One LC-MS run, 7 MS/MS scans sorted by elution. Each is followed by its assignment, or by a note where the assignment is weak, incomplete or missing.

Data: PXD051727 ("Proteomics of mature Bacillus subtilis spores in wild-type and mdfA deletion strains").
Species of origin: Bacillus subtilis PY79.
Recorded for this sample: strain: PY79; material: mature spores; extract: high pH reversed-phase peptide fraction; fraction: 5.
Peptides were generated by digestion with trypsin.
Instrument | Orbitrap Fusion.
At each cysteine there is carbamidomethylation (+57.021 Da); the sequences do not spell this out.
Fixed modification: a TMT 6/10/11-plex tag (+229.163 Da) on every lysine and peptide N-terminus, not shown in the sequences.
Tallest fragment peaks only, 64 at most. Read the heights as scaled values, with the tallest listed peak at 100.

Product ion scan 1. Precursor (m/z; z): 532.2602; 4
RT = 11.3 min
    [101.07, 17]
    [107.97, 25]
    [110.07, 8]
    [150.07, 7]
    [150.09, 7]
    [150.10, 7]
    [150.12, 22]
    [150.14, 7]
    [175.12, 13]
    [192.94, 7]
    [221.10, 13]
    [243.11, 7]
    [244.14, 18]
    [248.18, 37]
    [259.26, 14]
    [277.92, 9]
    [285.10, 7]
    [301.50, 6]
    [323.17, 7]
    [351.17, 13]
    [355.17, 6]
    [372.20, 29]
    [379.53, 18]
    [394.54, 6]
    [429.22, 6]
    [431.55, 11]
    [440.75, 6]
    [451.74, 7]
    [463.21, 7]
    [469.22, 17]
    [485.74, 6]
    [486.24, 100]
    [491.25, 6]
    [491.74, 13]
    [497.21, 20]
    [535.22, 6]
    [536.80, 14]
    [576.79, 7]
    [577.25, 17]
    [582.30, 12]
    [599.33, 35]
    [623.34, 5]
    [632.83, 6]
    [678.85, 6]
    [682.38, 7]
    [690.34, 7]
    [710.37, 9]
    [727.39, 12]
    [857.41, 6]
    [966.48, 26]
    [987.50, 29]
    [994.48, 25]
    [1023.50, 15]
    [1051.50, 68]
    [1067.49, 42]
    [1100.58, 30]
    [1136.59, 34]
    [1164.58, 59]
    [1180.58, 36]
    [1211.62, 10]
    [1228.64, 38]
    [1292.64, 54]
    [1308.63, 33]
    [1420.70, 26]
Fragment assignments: none made
Match: none found
Neutral mass: 2125.012 Da

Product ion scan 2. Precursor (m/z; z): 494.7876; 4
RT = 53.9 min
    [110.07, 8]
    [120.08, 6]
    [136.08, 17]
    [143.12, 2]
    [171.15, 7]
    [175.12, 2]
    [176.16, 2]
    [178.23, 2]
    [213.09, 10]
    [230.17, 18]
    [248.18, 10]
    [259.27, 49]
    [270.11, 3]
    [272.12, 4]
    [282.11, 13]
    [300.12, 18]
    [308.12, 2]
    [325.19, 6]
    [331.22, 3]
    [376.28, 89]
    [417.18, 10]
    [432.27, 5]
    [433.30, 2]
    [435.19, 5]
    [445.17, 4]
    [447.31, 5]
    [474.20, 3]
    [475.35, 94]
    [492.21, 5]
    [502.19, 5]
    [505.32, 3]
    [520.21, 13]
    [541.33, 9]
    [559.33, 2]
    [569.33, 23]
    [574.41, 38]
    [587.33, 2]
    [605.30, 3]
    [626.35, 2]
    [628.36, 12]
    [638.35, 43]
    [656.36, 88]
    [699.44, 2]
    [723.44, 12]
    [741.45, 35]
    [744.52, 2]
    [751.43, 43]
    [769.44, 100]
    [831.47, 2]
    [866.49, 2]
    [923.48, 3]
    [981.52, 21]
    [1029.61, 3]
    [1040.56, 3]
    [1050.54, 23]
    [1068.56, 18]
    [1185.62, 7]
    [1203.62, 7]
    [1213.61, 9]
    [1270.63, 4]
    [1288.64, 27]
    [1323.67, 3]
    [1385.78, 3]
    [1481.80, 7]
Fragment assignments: y1 = 376.28, y2 = 475.35, y3 = 574.41, y5 = 744.52, b1 = 331.22, b2 = 432.27, b3 = 569.33, b4 = 656.36, b5 = 769.44, b6 = 866.49, b7 = 981.52, b8 = 1068.56, b10 = 1288.64, b4-H2O = 638.35, b5-H2O = 751.43, b8-H2O = 1050.54, b9-H2O = 1213.61, b10-H2O = 1270.63, a3 = 541.33, a4 = 628.36, a5 = 741.45, a8 = 1040.56, internal PD = 213.09, internal PDS-H2O = 282.11, internal PDS = 300.12, internal SYG = 308.12, internal PDSYG = 520.21, Imm-H = 110.07, Imm-Y = 136.08, intact tag = 230.17
Match: TTHSIPDSYGIVVK selected as M+1
Match probability: 99%
Mods: only the fixed ones | Protein: Ribonuclease J1 (rnjA, Q45493) | Neutral mass: 1975.121 Da (M+1 peak) | Residues whose order the peaks leave open: none

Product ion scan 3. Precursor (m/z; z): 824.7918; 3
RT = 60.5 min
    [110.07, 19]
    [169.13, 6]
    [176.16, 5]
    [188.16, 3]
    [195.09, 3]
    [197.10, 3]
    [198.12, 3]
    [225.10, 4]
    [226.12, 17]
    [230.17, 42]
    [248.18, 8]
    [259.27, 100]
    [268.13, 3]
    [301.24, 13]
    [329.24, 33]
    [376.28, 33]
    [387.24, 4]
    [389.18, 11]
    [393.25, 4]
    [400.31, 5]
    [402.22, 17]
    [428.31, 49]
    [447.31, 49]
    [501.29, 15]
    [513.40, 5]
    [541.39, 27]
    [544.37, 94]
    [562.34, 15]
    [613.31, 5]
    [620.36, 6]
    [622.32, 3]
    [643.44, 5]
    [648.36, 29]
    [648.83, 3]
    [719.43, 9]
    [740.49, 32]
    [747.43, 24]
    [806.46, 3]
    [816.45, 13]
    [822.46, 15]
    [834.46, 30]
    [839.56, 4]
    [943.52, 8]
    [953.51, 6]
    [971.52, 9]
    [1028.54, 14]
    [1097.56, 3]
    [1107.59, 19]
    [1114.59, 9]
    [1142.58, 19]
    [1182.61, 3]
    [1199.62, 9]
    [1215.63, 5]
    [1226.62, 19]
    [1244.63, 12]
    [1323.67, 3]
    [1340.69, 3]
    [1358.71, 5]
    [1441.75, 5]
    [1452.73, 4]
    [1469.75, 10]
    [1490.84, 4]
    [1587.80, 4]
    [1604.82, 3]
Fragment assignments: y1 = 376.28, y2 = 447.31, y3 = 544.37, y4 = 643.44, y5 = 740.49, y6 = 839.56, b2 = 402.22, b3 = 501.29, b4 = 648.36, b5 = 747.43, b6 = 834.46, b7 = 971.52, b8 = 1028.54, b9 = 1142.58, b10(2+) = 622.32, b11 = 1340.69, b6-H2O = 816.45, b7-H2O = 953.51, b10-H2O(2+) = 613.31, a4 = 620.36, a5 = 719.43, a6 = 806.46, a7 = 943.52, a9 = 1114.59, internal HG = 195.09, internal SH-CO = 197.10, internal PQ-CO = 198.12, internal SH = 225.10, internal PQ = 226.12, internal PQY = 389.18, internal VPVP = 393.25, Imm-H = 110.07, intact tag = 230.17
Match: GDVFVSHGNTPQYVPVPAK selected as M+2
Match probability: 98%
Mods: only the fixed ones | Protein: Uncharacterized protein YrhO (yrhO, O05405) | Neutral mass: 2471.354 Da (M+2 peak) | Residues whose order the peaks leave open: G1-D2, Q12-Y13

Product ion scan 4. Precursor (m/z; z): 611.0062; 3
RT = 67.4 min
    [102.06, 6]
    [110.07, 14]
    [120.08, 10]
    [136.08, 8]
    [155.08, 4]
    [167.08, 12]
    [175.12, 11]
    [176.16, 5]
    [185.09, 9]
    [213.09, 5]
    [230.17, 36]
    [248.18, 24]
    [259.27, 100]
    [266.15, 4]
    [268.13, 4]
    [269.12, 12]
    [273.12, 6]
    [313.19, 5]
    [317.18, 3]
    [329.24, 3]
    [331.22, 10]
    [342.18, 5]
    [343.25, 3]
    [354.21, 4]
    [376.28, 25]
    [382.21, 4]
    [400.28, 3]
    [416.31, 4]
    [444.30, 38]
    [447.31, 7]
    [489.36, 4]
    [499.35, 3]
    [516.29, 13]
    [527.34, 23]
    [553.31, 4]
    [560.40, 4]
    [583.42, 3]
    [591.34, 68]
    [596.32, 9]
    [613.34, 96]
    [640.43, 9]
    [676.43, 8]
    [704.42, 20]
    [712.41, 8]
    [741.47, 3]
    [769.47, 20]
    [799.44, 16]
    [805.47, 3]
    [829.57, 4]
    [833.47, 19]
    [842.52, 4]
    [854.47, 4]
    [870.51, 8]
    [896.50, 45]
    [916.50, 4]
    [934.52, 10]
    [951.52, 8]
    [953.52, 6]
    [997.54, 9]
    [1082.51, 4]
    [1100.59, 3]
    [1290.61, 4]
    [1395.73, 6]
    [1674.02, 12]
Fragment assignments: y1 = 175.12, y5 = 516.29, y6 = 613.34, y7 = 712.41, y8 = 799.44, y9 = 896.50, y10 = 997.54, b1 = 331.22, b2 = 444.30, b3 = 591.34, b4 = 704.42, b5 = 833.47, b6 = 934.52, y6-NH3 = 596.32, b3-CH4SO = 527.34, b4-CH4SO = 640.43, b5-CH4SO = 769.47, b6-CH4SO = 870.51, b6-H2O = 916.50, b8-H2O = 1100.59, a2 = 416.31, a4 = 676.43, a5 = 805.47, internal PG = 155.08, internal PS-H2O = 167.08, internal PS = 185.09, internal PGN = 269.12, internal GNLG = 342.18, internal PGNL = 382.21, Imm-E = 102.06, intact tag = 230.17
Match: TLM[Oxidation]IETPSVPGNLGR selected as M+1
Match probability: 99%
Mods: oxidation on M3 | Protein: NAD-dependent malic enzyme 1 (mleA, P54572) | Neutral mass: 1829.997 Da (M+1 peak) | Residues whose order the peaks leave open: G11-G14

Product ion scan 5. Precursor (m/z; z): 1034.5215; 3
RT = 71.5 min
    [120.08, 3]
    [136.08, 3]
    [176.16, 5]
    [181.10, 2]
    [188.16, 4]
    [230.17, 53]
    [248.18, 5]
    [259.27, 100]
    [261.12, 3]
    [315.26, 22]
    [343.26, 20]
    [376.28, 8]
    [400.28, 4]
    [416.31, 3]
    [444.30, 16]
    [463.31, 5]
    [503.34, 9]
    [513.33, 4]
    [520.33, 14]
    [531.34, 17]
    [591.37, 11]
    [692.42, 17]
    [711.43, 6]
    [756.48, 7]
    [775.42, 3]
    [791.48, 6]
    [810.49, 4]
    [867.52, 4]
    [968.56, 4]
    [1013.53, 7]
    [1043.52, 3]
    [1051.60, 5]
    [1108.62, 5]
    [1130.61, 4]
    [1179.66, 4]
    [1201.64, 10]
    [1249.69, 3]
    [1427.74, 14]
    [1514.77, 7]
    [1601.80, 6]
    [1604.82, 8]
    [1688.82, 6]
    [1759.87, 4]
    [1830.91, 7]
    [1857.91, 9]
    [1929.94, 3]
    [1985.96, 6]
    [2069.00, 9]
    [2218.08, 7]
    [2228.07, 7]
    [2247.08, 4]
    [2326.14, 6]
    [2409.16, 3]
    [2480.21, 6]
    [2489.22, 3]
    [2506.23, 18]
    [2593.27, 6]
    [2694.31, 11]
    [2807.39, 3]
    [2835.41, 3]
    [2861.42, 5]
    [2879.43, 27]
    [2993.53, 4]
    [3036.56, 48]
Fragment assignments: y1 = 376.28, y2 = 463.31, y3 = 520.33, y4 = 591.37, y5 = 692.42, y6 = 791.48, y8 = 1051.60, y9 = 1108.62, y10 = 1179.66, y12 = 1427.74, y13 = 1514.77, y14 = 1601.80, y15 = 1688.82, y16 = 1759.87, y20 = 2228.07, b1 = 343.26, b2 = 444.30, b3 = 531.34, b5 = 775.42, b3-H2O = 513.33, b5-CH4SO = 711.43, b6-CH4SO = 810.49, b7-CH4SO = 867.52, b8-CH4SO = 968.56, b17-CH4SO = 1929.94, b20-CH4SO = 2247.08, a1 = 315.26, a2 = 416.31, a3 = 503.34, Imm-F = 120.08, Imm-Y = 136.08, intact tag = 230.17
Match: ITSPM[Oxidation]VGTFYASSSPEAGPYVTAGSK with a sodium ion in place of a proton (+21.982 Da); the site is not settled
Match probability: 90%
Protein: Biotin carboxyl carrier protein of acetyl-CoA carboxylase (accB, P49786) | Neutral mass: 3100.543 Da

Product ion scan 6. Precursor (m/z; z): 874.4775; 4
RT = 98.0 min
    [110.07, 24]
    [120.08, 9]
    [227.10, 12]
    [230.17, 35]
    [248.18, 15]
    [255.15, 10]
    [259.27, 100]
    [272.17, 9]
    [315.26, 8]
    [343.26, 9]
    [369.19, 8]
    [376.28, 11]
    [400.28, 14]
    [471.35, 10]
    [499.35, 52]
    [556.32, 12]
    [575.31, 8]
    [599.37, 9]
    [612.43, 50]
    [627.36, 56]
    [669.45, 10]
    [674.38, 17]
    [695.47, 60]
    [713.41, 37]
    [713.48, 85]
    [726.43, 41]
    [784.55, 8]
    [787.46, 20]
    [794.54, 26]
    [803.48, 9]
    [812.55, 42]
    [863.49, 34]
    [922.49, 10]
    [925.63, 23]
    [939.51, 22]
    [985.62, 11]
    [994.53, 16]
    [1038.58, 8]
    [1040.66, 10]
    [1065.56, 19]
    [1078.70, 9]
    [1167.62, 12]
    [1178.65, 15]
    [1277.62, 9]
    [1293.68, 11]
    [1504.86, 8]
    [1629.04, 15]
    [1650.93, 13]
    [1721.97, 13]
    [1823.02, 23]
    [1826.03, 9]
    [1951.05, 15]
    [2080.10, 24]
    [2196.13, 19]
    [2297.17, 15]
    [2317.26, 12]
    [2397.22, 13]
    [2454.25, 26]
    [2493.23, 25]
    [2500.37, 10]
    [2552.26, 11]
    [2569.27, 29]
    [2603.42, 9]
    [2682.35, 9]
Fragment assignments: y2 = 272.17, y5 = 556.32, y6 = 627.36, y7 = 726.43, y8 = 863.49, y9 = 994.53, y10 = 1065.56, y11 = 1178.65, y12 = 1293.68, y13 = 1650.93, y14 = 1721.97, y15 = 1823.02, y18 = 2196.13, y19 = 2297.17, b1 = 343.26, b2 = 400.28, b3 = 499.35, b4 = 612.43, b5 = 713.48, b6 = 812.55, b7 = 925.63, b8 = 1040.66, b18 = 2317.26, y2-NH3 = 255.15, y3-NH3 = 369.19, y22-H2O = 2552.26, b5-H2O = 695.47, b6-H2O = 794.54, a1 = 315.26, a3 = 471.35, a6 = 784.55, Imm-H = 110.07, intact tag = 230.17
Match: IGVLTVLN[Deamidated]GTTDEETAKDIAMHVAAVNPR
Match probability: 90%
Mods: deamidation on N8 | Protein: Elongation factor Ts (tsf, P80700) | Neutral mass: 3493.881 Da | Residues whose order the peaks leave open: G9-T10, D12-E14, A25-N27, P28-R29

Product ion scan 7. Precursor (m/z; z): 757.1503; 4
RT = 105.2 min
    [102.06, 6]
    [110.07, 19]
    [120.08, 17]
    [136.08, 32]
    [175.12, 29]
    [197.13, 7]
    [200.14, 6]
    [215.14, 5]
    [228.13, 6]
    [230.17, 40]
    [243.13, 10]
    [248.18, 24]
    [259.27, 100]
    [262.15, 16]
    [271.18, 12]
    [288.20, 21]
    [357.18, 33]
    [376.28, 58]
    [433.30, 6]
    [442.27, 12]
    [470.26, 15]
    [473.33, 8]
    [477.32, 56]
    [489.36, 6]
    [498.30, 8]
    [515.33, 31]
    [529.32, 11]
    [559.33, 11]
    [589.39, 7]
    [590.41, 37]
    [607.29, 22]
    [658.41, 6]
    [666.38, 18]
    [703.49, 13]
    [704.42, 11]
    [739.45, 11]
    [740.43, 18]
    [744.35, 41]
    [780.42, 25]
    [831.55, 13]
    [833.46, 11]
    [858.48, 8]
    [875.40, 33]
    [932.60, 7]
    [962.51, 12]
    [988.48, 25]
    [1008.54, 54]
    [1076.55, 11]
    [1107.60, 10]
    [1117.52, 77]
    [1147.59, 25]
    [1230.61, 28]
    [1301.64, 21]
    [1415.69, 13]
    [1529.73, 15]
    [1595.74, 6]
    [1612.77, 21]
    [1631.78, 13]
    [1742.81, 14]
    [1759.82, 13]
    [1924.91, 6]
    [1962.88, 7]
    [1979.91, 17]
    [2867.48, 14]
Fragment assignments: y1 = 376.28, y2 = 477.32, y3 = 590.41, y4 = 703.49, y6 = 831.55, y7 = 932.60, b3 = 607.29, b4 = 744.35, b5 = 875.40, b6 = 988.48, b7 = 1117.52, b8 = 1230.61, b9 = 1301.64, b10 = 1415.69, b11 = 1529.73, b13 = 1759.82, b15 = 1979.91, b12-H2O = 1612.77, b15-NH3 = 1962.88, internal LT-H2O = 197.13, internal LT = 215.14, internal LE = 243.13, Imm-E = 102.06, Imm-H = 110.07, Imm-F = 120.08, Imm-Y = 136.08, intact tag = 230.17
Match: DFDHMLEIANNTEYGLTGALLTK selected as M+1
Match probability: 99%
Mods: only the fixed ones | Protein: 1-pyrroline-5-carboxylate dehydrogenase (rocA, P39634) | Neutral mass: 3024.572 Da (M+1 peak) | Residues whose order the peaks leave open: D1-D3, T12-E13, Y14-G15, G18-A19